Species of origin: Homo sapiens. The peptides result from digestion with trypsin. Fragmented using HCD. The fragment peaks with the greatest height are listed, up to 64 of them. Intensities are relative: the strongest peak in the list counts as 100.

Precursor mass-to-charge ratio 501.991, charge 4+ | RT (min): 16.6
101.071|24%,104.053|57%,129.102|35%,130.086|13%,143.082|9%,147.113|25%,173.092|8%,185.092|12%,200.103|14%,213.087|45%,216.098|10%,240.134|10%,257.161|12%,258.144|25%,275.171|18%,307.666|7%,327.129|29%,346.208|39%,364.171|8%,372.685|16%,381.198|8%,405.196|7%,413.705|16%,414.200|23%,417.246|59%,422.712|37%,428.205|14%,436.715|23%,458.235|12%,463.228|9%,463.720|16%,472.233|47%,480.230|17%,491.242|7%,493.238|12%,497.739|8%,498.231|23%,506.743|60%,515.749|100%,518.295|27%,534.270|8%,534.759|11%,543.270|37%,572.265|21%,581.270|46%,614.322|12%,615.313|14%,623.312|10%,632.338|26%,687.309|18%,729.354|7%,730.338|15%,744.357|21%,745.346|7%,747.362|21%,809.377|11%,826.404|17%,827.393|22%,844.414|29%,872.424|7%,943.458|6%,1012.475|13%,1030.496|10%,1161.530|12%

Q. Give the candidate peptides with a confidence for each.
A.
* KERNTDQASMPDNTAAQK (very high, 99%)

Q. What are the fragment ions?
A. imm(Q) 101.071; imm(M) 104.053; y1-H2O+ 129.102; y1-NH3+ 130.086; internal AA 143.082; y1+ 147.113; internal TA 173.092; internal PD-CO 185.092; internal QA 200.103; internal PD 213.087; internal NT 216.098; b2-H2O+ 240.134; y2-H2O+ 257.161; b2+ 258.144; y2+ 275.171; y6-H2O++ 307.666; internal PDN 327.129; y3+ 346.208; b6-NH3++ 364.171; b6++ 372.685; y8-H2O++ 413.705; y8-NH3++ 414.200; y4+ 417.246; y8++ 422.712; b7-NH3++ 428.205; b7++ 436.715; b8-H2O++ 463.228; b8-NH3++ 463.720; b8++ 472.233; parent-NH3++++ 497.739; b9-H2O++ 506.743; b9++ 515.749; y5+ 518.295; b10-H2O++ 572.265; b10++ 581.270; y6-H2O+ 614.322; y6-NH3+ 615.313; y6+ 632.338; b12++ 687.309; y7-H2O+ 729.354; y7-NH3+ 730.338; b6+ 744.357; y7+ 747.362; y8-H2O+ 826.404; y8-NH3+ 827.393; y8+ 844.414; b7+ 872.424; b8+ 943.458; b9-H2O+ 1012.475; b9+ 1030.496; b10+ 1161.530

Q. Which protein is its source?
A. Myosin-11 (MYH11, P35749), residues 363 to 380 (not unique: other genes encoding it, 1).